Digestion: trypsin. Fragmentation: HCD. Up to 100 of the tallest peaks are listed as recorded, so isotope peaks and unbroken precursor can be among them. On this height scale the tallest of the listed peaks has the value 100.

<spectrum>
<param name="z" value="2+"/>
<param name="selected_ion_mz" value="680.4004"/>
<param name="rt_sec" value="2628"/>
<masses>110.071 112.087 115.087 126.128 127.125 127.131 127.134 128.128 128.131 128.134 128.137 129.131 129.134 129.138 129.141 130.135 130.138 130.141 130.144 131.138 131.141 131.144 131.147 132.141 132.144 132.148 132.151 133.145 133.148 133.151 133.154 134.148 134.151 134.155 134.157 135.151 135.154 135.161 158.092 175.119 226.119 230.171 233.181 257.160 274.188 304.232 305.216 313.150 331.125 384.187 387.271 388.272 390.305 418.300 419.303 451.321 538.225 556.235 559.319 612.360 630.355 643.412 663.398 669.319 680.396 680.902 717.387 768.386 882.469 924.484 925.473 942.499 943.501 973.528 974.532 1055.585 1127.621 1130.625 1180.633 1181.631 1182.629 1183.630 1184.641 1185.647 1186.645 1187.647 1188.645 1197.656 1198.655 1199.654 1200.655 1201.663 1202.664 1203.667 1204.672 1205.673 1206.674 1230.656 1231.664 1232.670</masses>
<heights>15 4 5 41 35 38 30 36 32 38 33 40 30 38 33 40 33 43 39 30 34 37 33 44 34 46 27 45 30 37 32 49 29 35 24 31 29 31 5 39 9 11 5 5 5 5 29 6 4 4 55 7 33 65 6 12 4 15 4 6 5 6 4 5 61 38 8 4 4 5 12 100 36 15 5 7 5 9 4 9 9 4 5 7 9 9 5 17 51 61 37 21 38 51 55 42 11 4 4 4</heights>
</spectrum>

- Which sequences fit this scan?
  (+304.21)-LPQSAGDLVR
Probability correct: 99%
Close rivals: none close

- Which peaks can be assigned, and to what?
  Imm-R-NH3 (112.09) | tag reporter (126.13) | tag reporter (127.13) | tag reporter (127.13) | tag reporter (127.13) | tag reporter (128.13) | tag reporter (128.13) | tag reporter (128.13) | tag reporter (128.14) | tag reporter (129.13) | tag reporter (129.13) | tag reporter (129.14) | tag reporter (129.14) | tag reporter (130.14) | tag reporter (130.14) | tag reporter (130.14) | tag reporter (130.14) | tag reporter (131.14) | tag reporter (131.14) | tag reporter (131.14) | tag reporter (131.15) | tag reporter (132.14) | tag reporter (132.14) | tag reporter (132.15) | tag reporter (132.15) | tag reporter (133.15) | tag reporter (133.15) | tag reporter (133.15) | tag reporter (133.15) | tag reporter (134.15) | tag reporter (134.15) | tag reporter (134.16) | tag reporter (134.16) | tag reporter (135.15) | tag reporter (135.15) | tag reporter (135.16) | y1-NH3 (158.09) | y1 (175.12) | internal PQ (226.12) | y2-NH3 (257.16) | y2 (274.19) | whole tag (305.22) | internal PQS (313.15) | internal SAGD (331.13) | internal PQSA (384.19) | y3 (387.27) | y3 isotope (388.27) | a1 (390.31) | b1 (418.30) | b1 isotope (419.30) | internal PQSAGD (556.24) | y5 (559.32) | y6 (630.36) | b3 (643.41) | p++ (680.40) | p++ isotope (680.90) | y7 (717.39) | y9-H2O (924.48) | y9-NH3 (925.47) | y9 (942.50) | y9 isotope (943.50) | b7 (973.53) | b7 isotope (974.53)

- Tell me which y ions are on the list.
  y1, y2, y3, y5, y6, y7 and y9.

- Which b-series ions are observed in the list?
  b1, b3 and b7.